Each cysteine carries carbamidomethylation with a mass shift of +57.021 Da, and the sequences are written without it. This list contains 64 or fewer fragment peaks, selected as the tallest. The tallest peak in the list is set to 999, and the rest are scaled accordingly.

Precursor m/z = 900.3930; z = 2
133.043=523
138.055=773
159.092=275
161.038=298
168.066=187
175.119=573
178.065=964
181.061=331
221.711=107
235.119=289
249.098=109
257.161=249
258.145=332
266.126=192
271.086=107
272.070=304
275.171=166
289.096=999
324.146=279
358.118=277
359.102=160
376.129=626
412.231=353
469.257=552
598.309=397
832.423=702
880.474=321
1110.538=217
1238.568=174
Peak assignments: 275.17 -> y2 +QK; 412.23 -> y3 +H; 598.31 -> y4 +W; 832.42 -> y6 +PH; 1238.57 -> y10; 289.10 -> b2 +CQ; 376.13 -> b3 +S; 257.16 -> y2-H2O; 258.15 -> y2-NH3; 271.09 -> b2-H2O; 272.07 -> b2-NH3; 358.12 -> b3-H2O; 359.10 -> b3-NH3; 133.04 -> a1; 235.12 -> internal PH; 266.13 -> internal HQ; 324.15 -> internal HW; 159.09 -> imm W
Candidate sequences:
  CQSWSSMTPHWHQK (secure, 99%)
Theoretical neutral mass: 1798.7668 Da; Intensity explained: 59%; Organism: Equus caballus; Precursor neutral mass: 1798.771 Da

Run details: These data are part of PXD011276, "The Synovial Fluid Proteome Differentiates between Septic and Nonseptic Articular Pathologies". Taxonomy: Equus caballus. Synovial fluid treated with hyaluronidase, low-abundance proteins enriched with ProteoMiner beads, on-bead trypsin digestion with RapiGest; nano-LC C18 2 h gradient, Q Exactive HF positive DDA top12 HCD; Progenesis QI label-free quantification. Sample conditions: material: synovial fluid; health: osteochondrosis; extract: ProteoMiner low-abundance protein enrichment, on-bead tryptic digest. For digestion, trypsin was used.